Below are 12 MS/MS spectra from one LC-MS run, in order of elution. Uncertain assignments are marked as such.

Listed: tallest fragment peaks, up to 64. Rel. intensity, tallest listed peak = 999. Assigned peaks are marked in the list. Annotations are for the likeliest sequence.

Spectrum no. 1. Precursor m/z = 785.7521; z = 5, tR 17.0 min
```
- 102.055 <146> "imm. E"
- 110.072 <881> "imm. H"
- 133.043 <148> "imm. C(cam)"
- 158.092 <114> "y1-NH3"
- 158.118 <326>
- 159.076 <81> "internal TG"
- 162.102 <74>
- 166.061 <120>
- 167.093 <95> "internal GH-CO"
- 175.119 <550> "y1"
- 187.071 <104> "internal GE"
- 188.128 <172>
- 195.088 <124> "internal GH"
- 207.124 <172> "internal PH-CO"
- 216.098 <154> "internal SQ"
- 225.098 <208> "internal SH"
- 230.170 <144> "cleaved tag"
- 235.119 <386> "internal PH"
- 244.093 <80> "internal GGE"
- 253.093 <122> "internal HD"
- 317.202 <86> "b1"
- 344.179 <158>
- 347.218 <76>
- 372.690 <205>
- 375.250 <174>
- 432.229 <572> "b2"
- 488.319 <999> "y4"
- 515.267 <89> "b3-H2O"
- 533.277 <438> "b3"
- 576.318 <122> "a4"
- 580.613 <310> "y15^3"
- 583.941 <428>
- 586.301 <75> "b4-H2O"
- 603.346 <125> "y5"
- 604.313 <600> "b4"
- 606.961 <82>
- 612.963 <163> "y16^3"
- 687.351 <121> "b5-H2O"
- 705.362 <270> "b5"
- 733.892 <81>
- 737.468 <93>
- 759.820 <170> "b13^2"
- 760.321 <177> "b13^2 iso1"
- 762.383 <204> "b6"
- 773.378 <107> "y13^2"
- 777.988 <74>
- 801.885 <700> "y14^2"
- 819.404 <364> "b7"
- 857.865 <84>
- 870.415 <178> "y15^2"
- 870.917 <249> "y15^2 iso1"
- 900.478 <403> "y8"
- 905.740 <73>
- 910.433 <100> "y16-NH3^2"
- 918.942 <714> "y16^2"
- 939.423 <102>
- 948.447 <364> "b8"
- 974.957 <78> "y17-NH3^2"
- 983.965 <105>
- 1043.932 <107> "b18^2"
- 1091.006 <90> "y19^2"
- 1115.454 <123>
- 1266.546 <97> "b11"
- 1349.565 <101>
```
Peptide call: [+229.1629]-SDTATGGEC[+57.0215]TGHDSHSQEPHGC[+57.0215]SNQRPAEDLTVR as its M+2 isotope, 99%
PTMs: a TMT 6/10/11-plex tag on the N-terminus, carbamidomethylation on C9 and carbamidomethylation on C22 | Calculated mass: 3921.7194 Da | Matched intensity: 81% | Taxon: Mus musculus

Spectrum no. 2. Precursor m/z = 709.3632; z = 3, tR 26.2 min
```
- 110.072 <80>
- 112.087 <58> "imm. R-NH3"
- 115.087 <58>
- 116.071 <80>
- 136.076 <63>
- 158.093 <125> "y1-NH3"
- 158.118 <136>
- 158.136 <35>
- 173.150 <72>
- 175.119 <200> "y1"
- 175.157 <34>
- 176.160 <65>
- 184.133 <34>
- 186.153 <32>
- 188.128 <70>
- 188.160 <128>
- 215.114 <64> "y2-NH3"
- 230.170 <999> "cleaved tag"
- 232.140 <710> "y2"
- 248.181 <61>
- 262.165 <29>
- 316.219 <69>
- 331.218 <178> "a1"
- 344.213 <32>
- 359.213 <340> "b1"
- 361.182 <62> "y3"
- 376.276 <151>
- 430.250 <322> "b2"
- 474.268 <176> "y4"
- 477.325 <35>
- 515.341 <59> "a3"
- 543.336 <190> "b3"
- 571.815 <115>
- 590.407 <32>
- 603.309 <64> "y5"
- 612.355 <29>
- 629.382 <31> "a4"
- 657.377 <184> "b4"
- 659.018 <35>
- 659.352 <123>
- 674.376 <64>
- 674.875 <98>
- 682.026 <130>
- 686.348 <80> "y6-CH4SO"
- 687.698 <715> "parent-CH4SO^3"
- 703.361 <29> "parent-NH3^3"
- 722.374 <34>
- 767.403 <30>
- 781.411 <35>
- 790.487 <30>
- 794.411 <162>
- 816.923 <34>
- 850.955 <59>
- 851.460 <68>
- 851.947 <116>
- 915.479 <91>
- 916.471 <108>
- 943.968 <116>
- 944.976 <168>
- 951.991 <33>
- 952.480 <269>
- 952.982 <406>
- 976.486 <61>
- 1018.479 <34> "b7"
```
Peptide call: [+229.1629]-EALNSC[+57.0215]NK[+229.1629]M[+15.9949]EIEGR as its M+1 isotope, 95%
PTMs: a TMT 6/10/11-plex tag on the N-terminus, carbamidomethylation on C6, a TMT 6/10/11-plex tag on K8 and oxidation on M9 | Calculated mass: 2124.0709 Da | Matched intensity: 55% | Taxon: Mus musculus

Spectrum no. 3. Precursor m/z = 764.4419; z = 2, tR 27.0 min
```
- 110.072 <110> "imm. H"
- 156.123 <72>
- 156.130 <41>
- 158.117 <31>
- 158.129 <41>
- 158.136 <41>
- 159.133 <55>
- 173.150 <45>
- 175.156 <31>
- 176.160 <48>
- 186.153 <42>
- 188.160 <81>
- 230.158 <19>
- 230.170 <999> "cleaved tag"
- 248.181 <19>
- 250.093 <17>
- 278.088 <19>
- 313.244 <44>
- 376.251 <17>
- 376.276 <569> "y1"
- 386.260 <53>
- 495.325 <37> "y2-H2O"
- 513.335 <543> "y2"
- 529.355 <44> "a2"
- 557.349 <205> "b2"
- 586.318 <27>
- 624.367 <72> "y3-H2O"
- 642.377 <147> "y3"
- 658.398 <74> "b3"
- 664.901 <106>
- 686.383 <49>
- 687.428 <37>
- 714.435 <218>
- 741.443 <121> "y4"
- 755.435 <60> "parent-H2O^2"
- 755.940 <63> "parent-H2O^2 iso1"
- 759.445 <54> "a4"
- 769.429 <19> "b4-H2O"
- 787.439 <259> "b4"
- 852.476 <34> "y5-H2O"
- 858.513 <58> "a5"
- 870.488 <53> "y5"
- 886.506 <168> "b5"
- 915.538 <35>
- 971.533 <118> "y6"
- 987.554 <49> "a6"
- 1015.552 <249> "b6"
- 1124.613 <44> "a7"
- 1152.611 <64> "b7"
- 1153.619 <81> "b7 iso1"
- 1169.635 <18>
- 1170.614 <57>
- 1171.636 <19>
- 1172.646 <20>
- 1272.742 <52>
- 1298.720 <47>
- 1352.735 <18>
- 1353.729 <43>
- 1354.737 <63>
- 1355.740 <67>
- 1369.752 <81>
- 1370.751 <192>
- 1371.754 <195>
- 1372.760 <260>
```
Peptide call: [+229.1629]-VK[+100.0160]TEVEHK[+229.1629], 90%
PTMs: a TMT 6/10/11-plex tag on the N-terminus, succinylation on K2 and a TMT 6/10/11-plex tag on K8 | Calculated mass: 1526.8710 Da | Matched intensity: 65% | Taxon: Mus musculus

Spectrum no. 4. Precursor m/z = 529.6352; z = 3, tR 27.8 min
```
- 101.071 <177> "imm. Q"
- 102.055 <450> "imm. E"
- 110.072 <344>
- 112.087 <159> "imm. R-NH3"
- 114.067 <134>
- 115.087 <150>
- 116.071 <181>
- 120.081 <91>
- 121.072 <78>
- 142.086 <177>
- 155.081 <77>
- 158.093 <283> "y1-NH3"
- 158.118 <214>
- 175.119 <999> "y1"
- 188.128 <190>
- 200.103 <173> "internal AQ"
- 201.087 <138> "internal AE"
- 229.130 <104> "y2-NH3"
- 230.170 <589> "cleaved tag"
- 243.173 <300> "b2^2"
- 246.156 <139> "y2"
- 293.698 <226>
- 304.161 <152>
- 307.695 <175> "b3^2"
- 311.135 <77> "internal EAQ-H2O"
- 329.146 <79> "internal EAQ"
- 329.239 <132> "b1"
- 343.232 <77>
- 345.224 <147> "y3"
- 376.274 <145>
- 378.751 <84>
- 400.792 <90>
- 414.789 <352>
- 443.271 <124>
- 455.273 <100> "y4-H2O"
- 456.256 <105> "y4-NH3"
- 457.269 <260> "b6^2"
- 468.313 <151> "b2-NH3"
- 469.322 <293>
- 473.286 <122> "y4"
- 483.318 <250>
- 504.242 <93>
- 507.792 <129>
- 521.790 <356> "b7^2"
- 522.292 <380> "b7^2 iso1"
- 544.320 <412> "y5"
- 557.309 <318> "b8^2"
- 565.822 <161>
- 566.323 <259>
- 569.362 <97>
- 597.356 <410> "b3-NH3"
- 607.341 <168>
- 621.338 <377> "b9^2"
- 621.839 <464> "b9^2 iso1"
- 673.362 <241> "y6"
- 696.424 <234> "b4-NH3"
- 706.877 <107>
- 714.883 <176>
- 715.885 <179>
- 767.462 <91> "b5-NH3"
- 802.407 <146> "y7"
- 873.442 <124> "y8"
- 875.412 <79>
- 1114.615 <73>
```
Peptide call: [+229.1629]-VREVAEEAQVAR as its M+1 isotope, 99%
PTMs: a TMT 6/10/11-plex tag on the N-terminus | Calculated mass: 1584.8787 Da | Matched intensity: 63% | Taxon: Mus musculus

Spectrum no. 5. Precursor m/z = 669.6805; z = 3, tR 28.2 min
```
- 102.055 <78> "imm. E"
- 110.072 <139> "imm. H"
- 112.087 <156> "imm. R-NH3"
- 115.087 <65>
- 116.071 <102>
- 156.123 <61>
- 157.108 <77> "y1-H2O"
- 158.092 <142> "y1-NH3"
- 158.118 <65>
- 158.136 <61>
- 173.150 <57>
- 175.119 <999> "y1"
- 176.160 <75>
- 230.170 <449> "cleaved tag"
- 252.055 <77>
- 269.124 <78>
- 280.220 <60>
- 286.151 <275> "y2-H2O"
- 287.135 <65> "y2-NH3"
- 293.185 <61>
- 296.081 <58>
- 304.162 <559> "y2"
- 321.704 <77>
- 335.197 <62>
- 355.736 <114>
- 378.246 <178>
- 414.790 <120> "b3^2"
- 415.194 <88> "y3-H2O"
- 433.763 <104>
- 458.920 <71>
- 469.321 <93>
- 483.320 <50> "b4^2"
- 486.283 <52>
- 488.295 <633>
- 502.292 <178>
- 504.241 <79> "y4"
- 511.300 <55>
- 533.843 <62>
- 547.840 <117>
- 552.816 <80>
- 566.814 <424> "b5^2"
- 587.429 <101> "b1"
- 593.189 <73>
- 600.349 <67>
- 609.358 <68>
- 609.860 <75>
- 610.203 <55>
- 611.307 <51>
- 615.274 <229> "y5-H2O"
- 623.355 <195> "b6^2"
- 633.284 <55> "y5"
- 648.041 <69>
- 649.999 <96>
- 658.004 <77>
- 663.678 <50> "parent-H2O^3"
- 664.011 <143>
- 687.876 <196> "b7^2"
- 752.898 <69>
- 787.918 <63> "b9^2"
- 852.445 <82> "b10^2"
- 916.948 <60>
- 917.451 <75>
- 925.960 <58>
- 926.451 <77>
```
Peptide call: [+229.1629]-K[+229.1629]IQHELEEAEER and a calcium ion in place of two protons (+37.947 Da), position not fixed by the fragments, 45%; else [+229.1629]-K[+229.1629]LQHELEEAEER + a calcium ion in place of two protons (+37.947 Da) (site open), 45%
These differ only by I and L, which have the same mass.

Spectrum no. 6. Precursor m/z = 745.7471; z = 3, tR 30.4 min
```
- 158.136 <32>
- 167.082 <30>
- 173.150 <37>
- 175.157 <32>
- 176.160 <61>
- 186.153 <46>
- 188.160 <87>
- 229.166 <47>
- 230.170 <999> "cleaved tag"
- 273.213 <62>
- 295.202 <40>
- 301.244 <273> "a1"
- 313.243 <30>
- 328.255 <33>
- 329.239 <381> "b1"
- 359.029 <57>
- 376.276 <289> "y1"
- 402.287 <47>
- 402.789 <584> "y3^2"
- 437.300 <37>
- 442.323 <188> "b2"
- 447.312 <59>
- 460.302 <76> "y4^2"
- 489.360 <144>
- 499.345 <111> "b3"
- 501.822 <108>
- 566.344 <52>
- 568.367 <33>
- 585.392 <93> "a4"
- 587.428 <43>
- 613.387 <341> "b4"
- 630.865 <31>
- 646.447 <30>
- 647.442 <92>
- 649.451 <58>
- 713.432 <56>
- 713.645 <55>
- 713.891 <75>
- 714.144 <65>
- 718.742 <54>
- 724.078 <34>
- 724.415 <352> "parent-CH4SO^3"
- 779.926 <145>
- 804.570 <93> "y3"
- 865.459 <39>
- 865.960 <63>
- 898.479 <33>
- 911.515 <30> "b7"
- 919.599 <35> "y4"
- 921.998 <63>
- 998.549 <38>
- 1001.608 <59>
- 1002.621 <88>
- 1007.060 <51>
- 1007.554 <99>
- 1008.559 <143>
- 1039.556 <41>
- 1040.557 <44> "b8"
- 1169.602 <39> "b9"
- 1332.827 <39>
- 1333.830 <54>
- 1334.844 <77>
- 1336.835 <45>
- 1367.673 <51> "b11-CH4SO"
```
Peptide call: [+229.1629]-VLGNPSNEEM[+15.9949]N[+0.9840]AK[+229.1629]K[+229.1629], 99%
PTMs: a TMT 6/10/11-plex tag on the N-terminus, oxidation on M10, deamidation on N11, a TMT 6/10/11-plex tag on K13 and a TMT 6/10/11-plex tag on K14 | Calculated mass: 2234.2185 Da | Matched intensity: 59% | Taxon: Mus musculus

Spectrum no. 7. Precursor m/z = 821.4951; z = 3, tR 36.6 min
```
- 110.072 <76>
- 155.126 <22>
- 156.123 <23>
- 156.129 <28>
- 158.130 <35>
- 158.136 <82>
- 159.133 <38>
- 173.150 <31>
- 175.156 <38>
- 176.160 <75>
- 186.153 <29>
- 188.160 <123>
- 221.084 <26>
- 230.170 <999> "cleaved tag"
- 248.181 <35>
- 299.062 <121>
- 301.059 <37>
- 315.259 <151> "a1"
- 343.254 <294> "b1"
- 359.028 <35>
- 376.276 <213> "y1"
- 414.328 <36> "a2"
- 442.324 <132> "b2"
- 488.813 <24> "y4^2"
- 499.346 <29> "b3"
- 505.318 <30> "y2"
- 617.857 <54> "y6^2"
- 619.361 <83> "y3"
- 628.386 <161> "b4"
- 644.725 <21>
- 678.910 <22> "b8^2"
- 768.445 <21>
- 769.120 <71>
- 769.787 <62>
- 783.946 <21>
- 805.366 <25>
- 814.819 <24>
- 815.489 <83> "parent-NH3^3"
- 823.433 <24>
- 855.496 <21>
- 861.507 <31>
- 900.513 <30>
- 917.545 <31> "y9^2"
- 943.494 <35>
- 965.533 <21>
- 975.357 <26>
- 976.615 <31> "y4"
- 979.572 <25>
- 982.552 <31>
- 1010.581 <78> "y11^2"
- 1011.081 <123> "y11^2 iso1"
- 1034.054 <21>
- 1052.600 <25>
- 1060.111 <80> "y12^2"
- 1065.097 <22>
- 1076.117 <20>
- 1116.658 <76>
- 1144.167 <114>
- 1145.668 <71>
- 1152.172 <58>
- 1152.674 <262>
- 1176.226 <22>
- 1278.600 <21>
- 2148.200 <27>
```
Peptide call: [+229.1629]-LVGEIK[+229.1629]EEEK[+229.1629]NEK[+229.1629] as its M+1 isotope, 99%
PTMs: a TMT 6/10/11-plex tag on the N-terminus, a TMT 6/10/11-plex tag on K6, a TMT 6/10/11-plex tag on K10 and a TMT 6/10/11-plex tag on K13 | Calculated mass: 2460.4611 Da | Matched intensity: 56% | Taxon: Mus musculus

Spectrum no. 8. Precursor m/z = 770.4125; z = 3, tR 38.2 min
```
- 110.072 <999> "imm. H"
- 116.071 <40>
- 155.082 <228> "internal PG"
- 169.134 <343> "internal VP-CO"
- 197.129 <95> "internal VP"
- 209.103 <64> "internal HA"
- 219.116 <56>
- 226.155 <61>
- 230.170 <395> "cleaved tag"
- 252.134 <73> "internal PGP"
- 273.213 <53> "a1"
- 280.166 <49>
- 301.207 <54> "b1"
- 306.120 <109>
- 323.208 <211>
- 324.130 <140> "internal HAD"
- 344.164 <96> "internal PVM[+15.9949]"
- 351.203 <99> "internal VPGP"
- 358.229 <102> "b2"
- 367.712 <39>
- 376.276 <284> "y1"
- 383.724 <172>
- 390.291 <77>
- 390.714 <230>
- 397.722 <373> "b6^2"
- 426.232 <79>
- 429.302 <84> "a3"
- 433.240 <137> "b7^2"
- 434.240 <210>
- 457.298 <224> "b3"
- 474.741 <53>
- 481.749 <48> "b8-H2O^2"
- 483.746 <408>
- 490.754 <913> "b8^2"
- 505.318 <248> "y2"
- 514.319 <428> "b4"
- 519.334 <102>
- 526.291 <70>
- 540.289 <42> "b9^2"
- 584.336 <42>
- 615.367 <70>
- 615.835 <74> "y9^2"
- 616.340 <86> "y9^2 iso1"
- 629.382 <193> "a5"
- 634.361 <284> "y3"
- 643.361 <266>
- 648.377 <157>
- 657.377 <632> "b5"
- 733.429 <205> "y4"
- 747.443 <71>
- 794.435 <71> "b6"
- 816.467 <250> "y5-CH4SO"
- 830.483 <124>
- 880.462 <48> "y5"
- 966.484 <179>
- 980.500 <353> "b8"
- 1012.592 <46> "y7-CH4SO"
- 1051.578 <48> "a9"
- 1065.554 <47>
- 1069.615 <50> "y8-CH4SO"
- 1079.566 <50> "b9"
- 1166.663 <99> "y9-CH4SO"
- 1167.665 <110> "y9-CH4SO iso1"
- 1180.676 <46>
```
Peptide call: [+229.1629]-AGVGE[+14.0157]HADVPGPVM[+15.9949]VEEK[+229.1629], 80%; else [+229.1629]-AGVGE[+14.0157]HADVP[+15.9949]GPVMVEEK[+229.1629], 5%
Localization is not certain.

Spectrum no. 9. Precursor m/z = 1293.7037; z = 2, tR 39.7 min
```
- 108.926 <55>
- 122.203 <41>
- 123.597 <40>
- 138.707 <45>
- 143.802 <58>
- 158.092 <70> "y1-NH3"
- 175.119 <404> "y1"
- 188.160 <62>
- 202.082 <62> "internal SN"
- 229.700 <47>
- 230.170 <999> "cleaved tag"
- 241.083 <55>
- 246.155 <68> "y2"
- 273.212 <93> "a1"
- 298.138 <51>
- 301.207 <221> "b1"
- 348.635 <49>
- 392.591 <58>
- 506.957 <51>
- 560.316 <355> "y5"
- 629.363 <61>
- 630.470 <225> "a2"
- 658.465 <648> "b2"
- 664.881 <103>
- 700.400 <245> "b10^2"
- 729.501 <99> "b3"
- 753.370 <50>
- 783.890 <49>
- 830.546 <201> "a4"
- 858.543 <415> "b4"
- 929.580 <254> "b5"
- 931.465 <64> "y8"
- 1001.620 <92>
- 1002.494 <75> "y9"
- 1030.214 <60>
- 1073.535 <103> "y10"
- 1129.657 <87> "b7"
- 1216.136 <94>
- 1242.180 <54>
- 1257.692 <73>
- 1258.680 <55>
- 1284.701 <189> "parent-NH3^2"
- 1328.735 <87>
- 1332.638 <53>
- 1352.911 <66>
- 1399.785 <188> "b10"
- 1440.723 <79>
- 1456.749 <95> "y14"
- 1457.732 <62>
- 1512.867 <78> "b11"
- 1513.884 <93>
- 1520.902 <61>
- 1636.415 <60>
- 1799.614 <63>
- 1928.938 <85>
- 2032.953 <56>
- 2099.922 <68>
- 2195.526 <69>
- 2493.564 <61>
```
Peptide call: [+229.1629]-AK[+229.1629]AEAAEQAALAANQESNIAR as its M+1 isotope, 99%
PTMs: a TMT 6/10/11-plex tag on the N-terminus and a TMT 6/10/11-plex tag on K2 | Calculated mass: 2584.3975 Da | Matched intensity: 70% | Taxon: Mus musculus

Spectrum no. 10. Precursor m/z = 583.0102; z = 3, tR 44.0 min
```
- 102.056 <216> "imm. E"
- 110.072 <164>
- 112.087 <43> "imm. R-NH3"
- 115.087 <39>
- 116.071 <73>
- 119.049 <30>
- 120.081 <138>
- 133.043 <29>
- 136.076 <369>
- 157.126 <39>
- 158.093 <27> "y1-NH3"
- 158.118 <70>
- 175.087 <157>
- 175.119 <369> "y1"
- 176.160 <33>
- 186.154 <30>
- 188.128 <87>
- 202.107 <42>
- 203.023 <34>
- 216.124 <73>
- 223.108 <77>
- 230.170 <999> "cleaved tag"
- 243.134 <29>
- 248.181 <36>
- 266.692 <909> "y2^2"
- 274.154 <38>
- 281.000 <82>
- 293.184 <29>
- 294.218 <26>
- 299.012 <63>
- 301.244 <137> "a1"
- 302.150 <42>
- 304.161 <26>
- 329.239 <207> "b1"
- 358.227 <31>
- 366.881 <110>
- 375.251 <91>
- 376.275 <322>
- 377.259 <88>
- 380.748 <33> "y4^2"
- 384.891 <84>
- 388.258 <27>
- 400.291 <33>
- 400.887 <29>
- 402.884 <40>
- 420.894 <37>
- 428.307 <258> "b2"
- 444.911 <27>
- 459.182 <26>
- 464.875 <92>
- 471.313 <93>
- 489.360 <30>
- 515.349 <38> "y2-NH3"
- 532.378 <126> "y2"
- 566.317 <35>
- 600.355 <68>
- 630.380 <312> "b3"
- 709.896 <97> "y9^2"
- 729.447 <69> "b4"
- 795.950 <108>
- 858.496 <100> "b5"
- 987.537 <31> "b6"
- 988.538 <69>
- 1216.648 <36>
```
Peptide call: [+229.1629]-VVW[+15.9949]VEEIDK[+229.1629]R, 35%; else [+229.1629]-VVW[+15.9949]VEELDK[+229.1629]R, 35%
These differ only by I and L, which have the same mass.

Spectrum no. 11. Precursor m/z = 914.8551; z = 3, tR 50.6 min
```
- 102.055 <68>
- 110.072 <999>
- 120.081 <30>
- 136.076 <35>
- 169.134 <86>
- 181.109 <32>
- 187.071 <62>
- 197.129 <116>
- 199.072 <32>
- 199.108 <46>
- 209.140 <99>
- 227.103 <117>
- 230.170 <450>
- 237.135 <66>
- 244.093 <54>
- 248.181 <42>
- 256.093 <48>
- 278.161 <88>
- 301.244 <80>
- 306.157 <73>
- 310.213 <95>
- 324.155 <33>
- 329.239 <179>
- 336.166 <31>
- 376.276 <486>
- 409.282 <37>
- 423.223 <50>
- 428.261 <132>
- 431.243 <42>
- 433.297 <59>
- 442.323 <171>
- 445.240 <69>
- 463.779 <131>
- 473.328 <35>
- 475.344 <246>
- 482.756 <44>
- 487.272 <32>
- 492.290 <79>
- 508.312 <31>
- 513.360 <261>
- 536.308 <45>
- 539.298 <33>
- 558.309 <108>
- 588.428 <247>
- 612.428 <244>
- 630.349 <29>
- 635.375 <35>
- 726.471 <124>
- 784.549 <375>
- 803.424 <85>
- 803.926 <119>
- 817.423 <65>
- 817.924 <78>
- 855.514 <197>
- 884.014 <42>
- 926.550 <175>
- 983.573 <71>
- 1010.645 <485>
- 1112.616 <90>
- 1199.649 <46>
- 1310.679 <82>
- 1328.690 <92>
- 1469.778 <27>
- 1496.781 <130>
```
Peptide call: none found

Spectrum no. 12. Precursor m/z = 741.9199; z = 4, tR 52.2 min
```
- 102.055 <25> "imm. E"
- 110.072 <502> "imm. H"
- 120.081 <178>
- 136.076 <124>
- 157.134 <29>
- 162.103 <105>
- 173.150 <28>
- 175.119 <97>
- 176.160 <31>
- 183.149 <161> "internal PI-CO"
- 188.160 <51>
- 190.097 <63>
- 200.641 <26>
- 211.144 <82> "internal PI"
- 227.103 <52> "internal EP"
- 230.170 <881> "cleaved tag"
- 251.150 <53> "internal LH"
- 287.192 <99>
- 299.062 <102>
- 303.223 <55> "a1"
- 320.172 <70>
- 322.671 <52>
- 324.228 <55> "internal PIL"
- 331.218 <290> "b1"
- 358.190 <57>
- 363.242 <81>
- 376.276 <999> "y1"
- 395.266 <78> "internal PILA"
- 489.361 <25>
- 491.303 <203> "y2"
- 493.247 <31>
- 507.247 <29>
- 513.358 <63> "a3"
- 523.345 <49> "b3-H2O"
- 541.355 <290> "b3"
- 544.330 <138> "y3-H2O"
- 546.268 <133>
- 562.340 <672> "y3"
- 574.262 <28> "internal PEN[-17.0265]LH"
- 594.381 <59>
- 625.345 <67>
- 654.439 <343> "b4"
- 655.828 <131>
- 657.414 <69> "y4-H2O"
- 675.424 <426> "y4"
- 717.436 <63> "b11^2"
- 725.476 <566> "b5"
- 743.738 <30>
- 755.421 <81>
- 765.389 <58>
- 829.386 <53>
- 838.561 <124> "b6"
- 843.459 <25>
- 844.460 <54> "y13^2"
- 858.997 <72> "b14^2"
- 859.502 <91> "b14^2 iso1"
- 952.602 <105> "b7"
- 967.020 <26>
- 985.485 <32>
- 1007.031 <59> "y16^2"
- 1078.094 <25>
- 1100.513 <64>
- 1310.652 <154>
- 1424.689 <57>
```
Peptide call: [+229.1629]-TPILAINPIDRPGEPEN[-17.0265]LHIADK[+229.1629], 70%

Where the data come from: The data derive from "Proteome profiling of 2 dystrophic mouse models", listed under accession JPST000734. Origin (species): Mus musculus. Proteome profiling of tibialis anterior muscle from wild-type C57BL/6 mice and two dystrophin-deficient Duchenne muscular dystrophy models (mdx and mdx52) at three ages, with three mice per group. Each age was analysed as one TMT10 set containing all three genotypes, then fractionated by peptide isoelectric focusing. Experimental condition: strain: C57BL/6 background; material: tibialis anterior muscle; health: mixed: healthy and Duchenne muscular dystrophy models; multiplexed genotypes: wild type, mdx, mdx52 (3 mice each); fraction: IEF fraction 68. Proteins were proteolysed with trypsin. Instrument and fragmentation method: Q Exactive, HCD.